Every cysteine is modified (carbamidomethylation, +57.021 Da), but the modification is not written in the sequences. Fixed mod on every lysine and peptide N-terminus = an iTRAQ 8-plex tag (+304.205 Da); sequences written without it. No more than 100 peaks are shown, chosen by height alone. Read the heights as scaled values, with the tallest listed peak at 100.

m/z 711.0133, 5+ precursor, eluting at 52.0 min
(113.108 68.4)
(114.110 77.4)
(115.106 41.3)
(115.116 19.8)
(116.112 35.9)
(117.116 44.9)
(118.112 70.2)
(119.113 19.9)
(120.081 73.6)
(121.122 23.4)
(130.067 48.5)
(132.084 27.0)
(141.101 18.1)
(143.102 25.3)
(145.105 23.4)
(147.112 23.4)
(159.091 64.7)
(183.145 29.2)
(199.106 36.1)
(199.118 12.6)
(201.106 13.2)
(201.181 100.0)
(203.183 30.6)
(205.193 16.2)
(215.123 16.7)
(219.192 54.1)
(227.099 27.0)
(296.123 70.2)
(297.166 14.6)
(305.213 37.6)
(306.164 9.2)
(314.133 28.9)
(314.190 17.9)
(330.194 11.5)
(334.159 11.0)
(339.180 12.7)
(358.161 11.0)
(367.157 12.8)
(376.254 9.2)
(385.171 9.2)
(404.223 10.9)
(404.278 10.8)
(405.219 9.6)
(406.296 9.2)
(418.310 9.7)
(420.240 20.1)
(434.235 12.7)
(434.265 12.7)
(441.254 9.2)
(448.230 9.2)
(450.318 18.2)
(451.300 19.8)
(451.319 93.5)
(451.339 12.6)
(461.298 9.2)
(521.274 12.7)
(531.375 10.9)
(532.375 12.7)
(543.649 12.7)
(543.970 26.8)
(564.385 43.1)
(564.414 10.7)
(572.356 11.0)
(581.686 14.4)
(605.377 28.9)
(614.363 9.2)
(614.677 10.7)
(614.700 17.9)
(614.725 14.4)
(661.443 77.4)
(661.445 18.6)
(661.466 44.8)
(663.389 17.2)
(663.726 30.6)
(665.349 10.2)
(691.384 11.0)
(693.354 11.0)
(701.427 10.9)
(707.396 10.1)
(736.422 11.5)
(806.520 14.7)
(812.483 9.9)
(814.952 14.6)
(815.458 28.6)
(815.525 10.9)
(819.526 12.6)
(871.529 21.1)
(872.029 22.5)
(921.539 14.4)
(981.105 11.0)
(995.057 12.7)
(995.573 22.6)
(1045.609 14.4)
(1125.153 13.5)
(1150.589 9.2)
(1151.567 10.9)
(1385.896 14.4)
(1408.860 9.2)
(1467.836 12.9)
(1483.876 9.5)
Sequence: ESKKEDLVFIFWAPESAPLK
Probability correct: 99%
Formula: C139[13C]28H264N36[15N]4O43
Error: -6.2 ppm
Intensity explained: 33%
Measured neutral mass: 3550.030 Da
Stretches of unproven order: E1-K4, E5-L7, P14-E15, S16-A17
Fragment ions:
113.108	reporter ion
114.110	reporter ion
115.106	reporter ion
115.116	reporter ion
116.112	reporter ion
117.116	reporter ion
118.112	reporter ion
119.113	reporter ion
121.122	reporter ion
159.091	immonium W
305.213	intact tag
451.319	y1
564.414	y2
581.686	b7+++
614.700	b8+++
661.445	y3
663.726	b9+++
701.427	b10+++
812.483	b12+++
819.526	y5
1045.609	y7
1125.153	b11++
1385.896	b4

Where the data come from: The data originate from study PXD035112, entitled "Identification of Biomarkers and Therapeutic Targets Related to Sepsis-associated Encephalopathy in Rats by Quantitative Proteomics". Sample species: Rattus norvegicus. Whole brains (3 pooled per tube) lysed in SDS buffer, reduced, alkylated, trypsin digested, iTRAQ 8-plex labelled, high-pH reversed-phase fractionated into 12 fractions, nano-LC C18 with data-dependent acquisition on a TripleTOF 5600. Conditions of this sample: strain: Sprague-Dawley; material: whole brain tissue; time: 24 h after surgery; mixed groups: cecal ligation and puncture sepsis and sham surgery. Proteins were digested with trypsin. Mass spectrometer: TripleTOF 5600.